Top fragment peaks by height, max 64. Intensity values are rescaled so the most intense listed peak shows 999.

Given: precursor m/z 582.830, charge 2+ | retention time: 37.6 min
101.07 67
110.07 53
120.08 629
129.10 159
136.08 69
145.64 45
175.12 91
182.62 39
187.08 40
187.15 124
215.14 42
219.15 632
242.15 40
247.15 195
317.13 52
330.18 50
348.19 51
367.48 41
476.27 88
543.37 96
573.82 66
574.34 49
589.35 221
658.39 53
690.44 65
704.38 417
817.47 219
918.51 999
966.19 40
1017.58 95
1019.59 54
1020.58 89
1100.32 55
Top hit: FVTLDLMGLR (secure)
Modified residues: none
Explained intensity: 77%
Backbone bonds with an ion: 7 of 9
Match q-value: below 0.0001
From protein: NAD synthase (DEACI_2545, A0A8S0Y3A7)
Position in protein: 263-272
Taxon: Acididesulfobacillus acetoxydans
Neutral mass: 1163.645 Da
Order taken from the database: M7-L9
Peak assignments:
120.08  imm(F)
175.12  y1
187.15  internal TL-CO
215.14  internal TL
219.15  a2
247.15  b2
348.19  b3
476.27  y4
573.82  p-H2O(2+)
589.35  y5
704.38  y6
817.47  y7
918.51  y8
1017.58  y9
Another precursor seems to contribute: GMQIPAKTDLFALLAR (3+), giving b3 317.13, y5 543.37, y6 690.44, y9 1019.59

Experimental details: The analysed material came from Acididesulfobacillus acetoxydans. Sample details: strain: DSM 29876; material: cells; medium: anoxic basal medium with glycerol and yeast extract; time: mid-exponential phase; treatment: nitrate as electron acceptor (20 mM nitrate). Enzymatic digestion was performed using trypsin. MS2 spectra: HCD, acquired on Orbitrap Exploris 480.